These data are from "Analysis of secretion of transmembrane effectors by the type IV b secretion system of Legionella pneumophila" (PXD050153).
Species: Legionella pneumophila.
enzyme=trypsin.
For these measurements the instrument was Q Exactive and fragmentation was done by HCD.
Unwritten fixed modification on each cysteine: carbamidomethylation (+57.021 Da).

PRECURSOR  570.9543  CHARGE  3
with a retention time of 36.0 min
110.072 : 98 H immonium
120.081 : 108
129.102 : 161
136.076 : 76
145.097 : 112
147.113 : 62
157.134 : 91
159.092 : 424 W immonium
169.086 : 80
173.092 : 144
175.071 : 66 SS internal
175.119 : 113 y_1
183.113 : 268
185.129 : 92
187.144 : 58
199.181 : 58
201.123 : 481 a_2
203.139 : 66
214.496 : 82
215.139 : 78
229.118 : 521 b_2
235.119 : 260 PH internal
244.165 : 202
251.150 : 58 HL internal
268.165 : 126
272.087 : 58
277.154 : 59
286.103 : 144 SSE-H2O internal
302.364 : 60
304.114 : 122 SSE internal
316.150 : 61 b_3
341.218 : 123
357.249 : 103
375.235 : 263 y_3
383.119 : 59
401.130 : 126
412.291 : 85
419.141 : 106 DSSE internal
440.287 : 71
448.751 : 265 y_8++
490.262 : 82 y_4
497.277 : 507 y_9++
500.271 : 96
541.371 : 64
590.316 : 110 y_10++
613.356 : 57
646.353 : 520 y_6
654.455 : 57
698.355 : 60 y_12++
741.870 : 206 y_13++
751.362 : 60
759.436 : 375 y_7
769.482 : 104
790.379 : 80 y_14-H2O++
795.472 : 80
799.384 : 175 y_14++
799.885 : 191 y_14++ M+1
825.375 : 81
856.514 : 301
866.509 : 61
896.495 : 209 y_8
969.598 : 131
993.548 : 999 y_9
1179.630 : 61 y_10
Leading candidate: IDSSEWPHLGVDLSR
How sure: 0.99
Runners-up: nothing close
Formula: C75H115N21O25
Theoretical neutral mass: 1709.8373 Da
Bond coverage: 11 of 14
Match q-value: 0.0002
Measured neutral mass: 1709.841 Da